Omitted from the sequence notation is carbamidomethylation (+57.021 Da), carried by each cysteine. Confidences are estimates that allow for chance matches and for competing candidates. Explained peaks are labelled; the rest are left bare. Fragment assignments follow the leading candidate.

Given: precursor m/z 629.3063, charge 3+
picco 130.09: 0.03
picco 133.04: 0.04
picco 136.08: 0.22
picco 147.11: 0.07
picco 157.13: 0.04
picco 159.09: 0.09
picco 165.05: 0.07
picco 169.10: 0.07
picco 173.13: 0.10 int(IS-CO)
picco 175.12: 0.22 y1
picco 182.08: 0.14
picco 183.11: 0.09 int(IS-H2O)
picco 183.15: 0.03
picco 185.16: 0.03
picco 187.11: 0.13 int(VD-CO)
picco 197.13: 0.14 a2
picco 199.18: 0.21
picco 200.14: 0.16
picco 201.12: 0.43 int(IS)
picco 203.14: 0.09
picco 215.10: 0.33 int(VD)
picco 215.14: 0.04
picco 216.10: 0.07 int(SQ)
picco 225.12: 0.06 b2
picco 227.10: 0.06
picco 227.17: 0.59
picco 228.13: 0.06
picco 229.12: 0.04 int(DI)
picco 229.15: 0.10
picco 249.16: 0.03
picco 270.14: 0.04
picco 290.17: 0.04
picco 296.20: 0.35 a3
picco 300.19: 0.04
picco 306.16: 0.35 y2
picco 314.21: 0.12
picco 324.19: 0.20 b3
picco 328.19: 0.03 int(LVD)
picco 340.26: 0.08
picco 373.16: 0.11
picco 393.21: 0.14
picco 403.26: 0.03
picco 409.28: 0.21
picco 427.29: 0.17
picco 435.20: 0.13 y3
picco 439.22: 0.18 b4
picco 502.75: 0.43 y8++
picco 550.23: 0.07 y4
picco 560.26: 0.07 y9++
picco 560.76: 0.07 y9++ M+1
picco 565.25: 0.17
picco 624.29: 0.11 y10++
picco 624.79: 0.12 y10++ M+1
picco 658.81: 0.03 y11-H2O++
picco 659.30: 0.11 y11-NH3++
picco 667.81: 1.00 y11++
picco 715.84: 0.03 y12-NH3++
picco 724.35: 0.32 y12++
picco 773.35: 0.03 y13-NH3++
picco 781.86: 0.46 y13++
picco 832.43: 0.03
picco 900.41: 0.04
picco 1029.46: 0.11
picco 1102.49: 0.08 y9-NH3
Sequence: [Gln->pyro-Glu]-QLVDISQDNALRDEMR, probability 0.99
Chemical formula: C77H128N24O29S; Matched intensity: 62%; Protein: SH3 domain-binding glutamic acid-rich-like protein 3 (SH3BGRL3, Q9H299)

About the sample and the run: The sample originates from Homo sapiens. Sample details: clinical group: rheumatoid arthritis; material: CD14+ monocytes; treatment: tocilizumab; time: 4 months; method: LC-MS/MS Q Exactive. Peptide fragmentation: HCD.